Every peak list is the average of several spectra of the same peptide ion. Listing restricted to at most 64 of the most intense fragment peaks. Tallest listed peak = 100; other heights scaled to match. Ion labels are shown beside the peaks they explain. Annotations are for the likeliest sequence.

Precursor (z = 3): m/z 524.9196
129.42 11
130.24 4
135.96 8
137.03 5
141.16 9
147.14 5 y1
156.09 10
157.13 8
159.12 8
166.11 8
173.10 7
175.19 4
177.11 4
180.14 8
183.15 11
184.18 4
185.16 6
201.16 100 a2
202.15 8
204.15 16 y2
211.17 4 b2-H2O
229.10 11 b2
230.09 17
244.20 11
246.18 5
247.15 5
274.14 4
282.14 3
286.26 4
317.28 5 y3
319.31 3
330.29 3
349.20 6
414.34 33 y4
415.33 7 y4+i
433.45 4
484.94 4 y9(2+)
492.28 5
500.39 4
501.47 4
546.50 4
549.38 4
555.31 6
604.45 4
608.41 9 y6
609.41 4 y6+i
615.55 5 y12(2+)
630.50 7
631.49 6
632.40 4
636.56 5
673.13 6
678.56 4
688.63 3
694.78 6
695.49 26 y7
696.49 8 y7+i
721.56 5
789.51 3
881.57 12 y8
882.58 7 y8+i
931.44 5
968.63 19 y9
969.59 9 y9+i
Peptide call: DIDGGFSWSGHPIGK
Est. probability: 0.99
Chemical formula: C71H101N19O22 | Calculated monoisotopic mass: 1571.7369 Da | Order not shown by the fragments: D1-I2, G4-F6, G10-H11

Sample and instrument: Organism of origin: Zea mays. How were the ions fragmented? By HCD. Fragment masses are of low resolution, good to about 0.5 m/z.